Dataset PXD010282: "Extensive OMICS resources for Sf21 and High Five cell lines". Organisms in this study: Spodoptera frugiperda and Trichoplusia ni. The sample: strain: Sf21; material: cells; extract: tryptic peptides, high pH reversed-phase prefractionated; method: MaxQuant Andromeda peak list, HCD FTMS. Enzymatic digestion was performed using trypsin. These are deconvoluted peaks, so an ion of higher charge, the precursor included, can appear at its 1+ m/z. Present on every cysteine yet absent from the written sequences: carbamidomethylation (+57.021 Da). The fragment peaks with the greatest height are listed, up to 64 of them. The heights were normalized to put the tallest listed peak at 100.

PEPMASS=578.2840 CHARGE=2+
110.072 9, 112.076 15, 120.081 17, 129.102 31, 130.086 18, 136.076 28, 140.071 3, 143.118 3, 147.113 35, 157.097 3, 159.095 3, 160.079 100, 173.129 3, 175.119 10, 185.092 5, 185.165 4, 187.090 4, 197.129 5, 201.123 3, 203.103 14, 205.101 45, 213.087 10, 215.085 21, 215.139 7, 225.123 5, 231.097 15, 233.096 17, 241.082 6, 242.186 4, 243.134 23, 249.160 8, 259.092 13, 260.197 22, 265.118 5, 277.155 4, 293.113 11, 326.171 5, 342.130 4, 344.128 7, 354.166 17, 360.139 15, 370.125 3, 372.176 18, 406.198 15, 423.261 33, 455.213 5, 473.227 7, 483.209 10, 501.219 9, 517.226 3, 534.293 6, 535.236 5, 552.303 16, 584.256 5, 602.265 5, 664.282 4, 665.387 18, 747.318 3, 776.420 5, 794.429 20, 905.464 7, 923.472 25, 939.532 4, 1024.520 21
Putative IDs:
- MTEELEYLK | confident, 99%
Molecular formula: C51H82N10O18S; Calculated mass: 1154.5529 Da; Backbone bonds with an ion: 8 of 8; Neutral mass: 1154.553 Da; Residues the ladder does not order: none
What each peak is:
110.072 9 n/a, 112.076 15 n/a, 120.081 17 n/a, 129.102 31 y_1-H2O, 130.086 18 y_1-NH3, 136.076 28 immonium Y, 140.071 3 n/a, 143.118 3 n/a, 147.113 35 y_1, 157.097 3 n/a, 159.095 3 n/a, 160.079 100 n/a, 173.129 3 n/a, 175.119 10 n/a, 185.092 5 n/a, 185.165 4 n/a, 187.090 4 n/a, 197.129 5 n/a, 201.123 3 n/a, 203.103 14 int(TE-CO), 205.101 45 a_2, 213.087 10 int(TE-H2O), 215.085 21 b_2-H2O, 215.139 7 int(EL-CO), 225.123 5 int(EL-H2O), 231.097 15 int(TE), 233.096 17 b_2, 241.082 6 int(EE-H2O), 242.186 4 y_2-H2O, 243.134 23 int(EL), 249.160 8 int(YL-CO), 259.092 13 int(EE), 260.197 22 y_2, 265.118 5 int(EY-CO), 277.155 4 int(YL), 293.113 11 int(EY), 326.171 5 n/a, 342.130 4 int(TEE-H2O), 344.128 7 b_3-H2O, 354.166 17 int(EEL-H2O), 360.139 15 int(TEE), 370.125 3 n/a, 372.176 18 int(EEL), 406.198 15 int(LEY), 423.261 33 y_3, 455.213 5 n/a, 473.227 7 int(TEEL), 483.209 10 n/a, 501.219 9 int(EELE), 517.226 3 n/a, 534.293 6 y_4-H2O, 535.236 5 int(ELEY), 552.303 16 y_4, 584.256 5 n/a, 602.265 5 n/a, 664.282 4 n/a, 665.387 18 y_5, 747.318 3 n/a, 776.420 5 y_6-H2O, 794.429 20 y_6, 905.464 7 y_7-H2O, 923.472 25 y_7, 939.532 4 n/a, 1024.520 21 y_8